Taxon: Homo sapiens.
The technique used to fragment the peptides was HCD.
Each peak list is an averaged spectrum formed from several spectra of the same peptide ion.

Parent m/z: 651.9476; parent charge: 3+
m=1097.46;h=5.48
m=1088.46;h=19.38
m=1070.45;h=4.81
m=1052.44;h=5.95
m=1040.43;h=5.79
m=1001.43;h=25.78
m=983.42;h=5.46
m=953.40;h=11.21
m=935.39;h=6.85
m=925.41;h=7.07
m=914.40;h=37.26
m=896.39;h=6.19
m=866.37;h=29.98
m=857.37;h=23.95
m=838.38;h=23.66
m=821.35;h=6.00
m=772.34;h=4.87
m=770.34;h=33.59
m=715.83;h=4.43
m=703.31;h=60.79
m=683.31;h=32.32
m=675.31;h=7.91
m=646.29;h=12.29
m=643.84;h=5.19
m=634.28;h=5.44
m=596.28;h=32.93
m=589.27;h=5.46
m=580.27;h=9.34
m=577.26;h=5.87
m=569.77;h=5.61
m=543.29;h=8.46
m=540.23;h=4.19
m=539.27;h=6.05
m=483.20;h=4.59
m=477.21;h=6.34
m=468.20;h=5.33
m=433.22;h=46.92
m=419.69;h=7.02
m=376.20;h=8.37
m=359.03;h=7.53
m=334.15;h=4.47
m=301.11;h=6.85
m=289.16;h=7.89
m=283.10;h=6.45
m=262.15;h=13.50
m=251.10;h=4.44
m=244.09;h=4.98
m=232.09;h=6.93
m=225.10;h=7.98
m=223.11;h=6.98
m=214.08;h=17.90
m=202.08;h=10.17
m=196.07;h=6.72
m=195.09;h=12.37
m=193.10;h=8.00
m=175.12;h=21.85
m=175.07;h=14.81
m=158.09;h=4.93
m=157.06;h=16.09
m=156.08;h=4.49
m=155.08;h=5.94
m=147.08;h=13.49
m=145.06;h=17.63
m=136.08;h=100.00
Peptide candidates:
- GRGSSSGGGYSSGSSSYGSGGR 0.99
PTMs: none; Matched intensity: 70%; Cleavages seen: 14 of 21; Species: Homo sapiens; Order taken from the database: G1-G7
Annotated peaks: GS internal = 145.06; SS-CO internal = 147.08; SS-H2O internal = 157.06; y1-NH3+ = 158.09; SS internal = 175.07; y1+ = 175.12; SGG internal = 202.08; GSS-H2O internal = 214.08; YS-CO internal = 223.11; GSS internal = 232.09; YS internal = 251.10; y3+ = 289.16; y4+ = 376.20; y5+ = 433.22; b11-H2O++ = 468.20; b11++ = 477.21; b13-H2O++ = 540.23; b7+ = 589.27; y6+ = 596.28; b8+ = 646.29; a9+ = 675.31; y7+ = 683.31; b9+ = 703.31; y8+ = 770.34; a10+ = 838.38; y9+ = 857.37; b10+ = 866.37; y10-H2O+ = 896.39; y10+ = 914.40; a11+ = 925.41; b11-H2O+ = 935.39; b11+ = 953.40; y11-H2O+ = 983.42; y11+ = 1001.43; b12+ = 1040.43; y12-H2O+ = 1070.45; y12+ = 1088.46; b13+ = 1097.46